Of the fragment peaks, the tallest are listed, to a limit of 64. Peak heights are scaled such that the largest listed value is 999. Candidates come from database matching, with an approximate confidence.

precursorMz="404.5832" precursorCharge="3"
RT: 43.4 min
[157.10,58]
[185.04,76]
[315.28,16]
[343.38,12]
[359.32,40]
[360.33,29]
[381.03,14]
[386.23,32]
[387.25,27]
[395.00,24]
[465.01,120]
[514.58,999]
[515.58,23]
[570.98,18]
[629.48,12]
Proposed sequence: ALVDALPASVKK
Chance of being right: 90%
Modified residues: none
Chemical formula: C55H98N14O16
Error: -0.6 ppm
Cleavages seen: 3 of 11
From protein: Pyruvate:ferredoxin oxidoreductase (SAMN02745229_01393, A0A1M5XY24)
Location: 312-323
Neutral mass: 1210.728 Da
Fragment matches:
[157.10,58] [a2]
[185.04,76] [b2]
[315.28,16] [?]
[343.38,12] [?]
[359.32,40] [?]
[360.33,29] [?]
[381.03,14] [?]
[386.23,32] [?]
[387.25,27] [?]
[395.00,24] [?]
[465.01,120] [y9^2]
[514.58,999] [y10^2]
[515.58,23] [?]
[570.98,18] [?]
[629.48,12] [y6]

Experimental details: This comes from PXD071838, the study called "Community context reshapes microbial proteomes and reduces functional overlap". Digestion was done with trypsin. Peptides were fragmented with CID. Fragment masses are of low resolution, good to about 0.5 m/z.